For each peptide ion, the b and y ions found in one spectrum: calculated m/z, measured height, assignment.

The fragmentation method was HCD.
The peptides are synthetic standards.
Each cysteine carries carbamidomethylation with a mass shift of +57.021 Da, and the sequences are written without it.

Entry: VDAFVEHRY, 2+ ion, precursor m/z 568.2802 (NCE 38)
182.081 21 y1
215.103 999 b2
286.140 496 b3
302.646 16 y4++
338.182 174 y2
352.180 85 y5++
425.714 108 y6++
433.208 65 b4
461.233 49 y7++
475.241 853 y3
477.743 3 b8++
518.746 34 y8++
532.277 5 b5
604.284 627 y4
661.319 2 b6
703.352 696 y5
850.421 302 y6
921.458 298 y7
1036.485 251 y8

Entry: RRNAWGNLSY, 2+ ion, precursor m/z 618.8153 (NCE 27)
182.081 321 y1
269.113 559 y2
313.210 115 b2
342.688 82 b5++
371.199 78 b6++
382.197 83 y3
427.252 104 b3
428.220 457 b7++
484.762 434 b8++
498.290 165 b4
528.278 999 b9++
553.262 50 y5
739.341 104 y6
1080.522 70 y9

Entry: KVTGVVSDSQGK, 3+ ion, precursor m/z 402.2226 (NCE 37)
147.113 238 y1
204.134 838 y2
228.171 127 b2
329.218 296 b3
332.193 131 y3
386.240 325 b4
419.225 774 y4
485.308 997 b5
534.252 387 y5
584.377 86 b6
621.284 999 y6
720.352 62 y7

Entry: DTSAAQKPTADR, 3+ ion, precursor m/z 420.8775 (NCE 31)
175.119 219 y1
217.082 120 b2
280.145 53 y5++
344.193 53 y6++
361.183 51 y3
443.741 98 y8++
462.231 65 y4
479.259 128 y9++
522.775 184 y10++
559.283 999 y5
687.378 175 y6
815.437 85 y7
886.474 57 y8

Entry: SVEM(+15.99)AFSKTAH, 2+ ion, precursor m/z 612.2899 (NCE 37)
156.077 999 y1
187.108 535 b2
227.114 222 y2
316.150 244 b3
328.162 227 y3
345.682 57 y6++
381.201 69 y7++
454.718 76 y8++
456.257 163 y4
463.186 54 b4
519.240 42 y9++
534.223 22 b5
543.289 432 y5
690.357 345 y6
761.394 356 y7
908.429 57 y8
1037.472 59 y9

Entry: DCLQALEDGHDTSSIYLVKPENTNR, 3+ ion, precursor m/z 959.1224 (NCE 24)
175.119 38 y1
276.065 282 b2
365.678 32 y6++
389.149 216 b3
429.725 192 y7++
479.259 60 y8++
504.252 46 y4
517.208 202 b4
535.801 90 y9++
570.243 27 b10++
588.245 360 b5
617.333 117 y10++
673.875 19 y11++
701.329 156 b6
721.796 21 b13++
730.348 999 y6
765.312 72 b14++
811.431 71 y14++
821.854 88 b15++
858.443 348 y7
868.944 85 y15++
903.386 222 b16++
937.474 111 y16++
957.511 246 y8
965.984 373 y17++
1009.462 116 b18++
1023.498 496 y18++
1070.595 94 y9
1073.510 25 b19++
1088.019 745 y19++
1144.561 542 y20++
1180.080 535 y21++
1186.557 23 b21++
1233.659 80 y10
1243.579 23 b22++
1244.109 206 y22++
1254.505 41 b11
1300.651 69 y23++
1529.617 22 b14
1621.854 18 y14
1642.701 44 b15
1805.765 42 b16
1918.849 31 b17

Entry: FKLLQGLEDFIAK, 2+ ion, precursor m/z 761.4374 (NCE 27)
147.113 464 y1
218.150 364 y2
276.171 538 b2
389.255 392 b3
418.232 177 y7++
478.302 216 y4
502.339 233 b4
593.329 204 y5
892.477 999 y8
1020.536 462 y9
1133.620 407 y10
1246.704 780 y11
1375.762 244 b12

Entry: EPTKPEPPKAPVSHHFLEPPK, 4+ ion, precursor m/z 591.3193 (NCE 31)
147.113 52 y1
171.113 18 y3++
227.103 46 b2
244.166 72 y2
341.218 335 y3
429.900 30 y11+++
434.240 181 y7++
470.261 15 y4
528.628 24 y14+++
546.285 18 y9++
553.298 15 b5
560.979 319 y15+++
586.819 999 b11++
595.819 17 y10++
636.344 129 y17+++
636.353 129 b12++
644.346 151 y11++
674.686 19 b18+++
679.864 115 y12++
679.869 115 b13++
682.341 22 b6
712.725 19 y19+++
730.413 111 y6
739.388 123 b20+++
779.393 19 b7
792.438 58 y14++
840.965 41 y15++
867.472 28 y7

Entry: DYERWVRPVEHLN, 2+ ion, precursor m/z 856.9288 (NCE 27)
133.061 27 y1
246.145 26 y2
383.204 72 y3
564.241 39 b4
653.362 168 y10++
665.831 126 b10++
708.367 85 y6
734.360 166 b11++
790.902 697 b12++
799.415 999 y12++
864.469 37 y7
1005.490 71 b7

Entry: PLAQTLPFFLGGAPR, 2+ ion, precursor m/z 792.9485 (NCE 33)
175.119 17 y1
211.144 279 b2
272.172 47 y2
282.181 206 b3
343.209 17 y3
400.230 15 y4
410.240 151 b4
457.252 67 y5
481.266 26 y9++
511.287 96 b5
570.336 45 y6
624.372 49 b6
717.404 41 y7
864.473 34 y8
961.525 999 y9
1074.609 170 y10
1175.657 196 y11
1303.716 92 y12
1374.753 150 y13
1487.837 15 y14

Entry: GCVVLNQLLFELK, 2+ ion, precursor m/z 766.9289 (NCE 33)
147.113 117 y1
218.059 999 b2
260.197 190 y2
317.128 864 b3
389.239 125 y3
416.196 188 b4
502.792 3 y8++
529.280 39 b5
536.308 347 y4
559.334 6 y9++
643.323 7 b6
649.392 202 y5
762.476 145 y6
771.382 17 b7
884.466 13 b8
890.535 90 y7
997.550 7 b9
1004.578 387 y8
1117.662 450 y9
1144.618 5 b10
1216.730 311 y10
1273.661 3 b11
1315.798 85 y11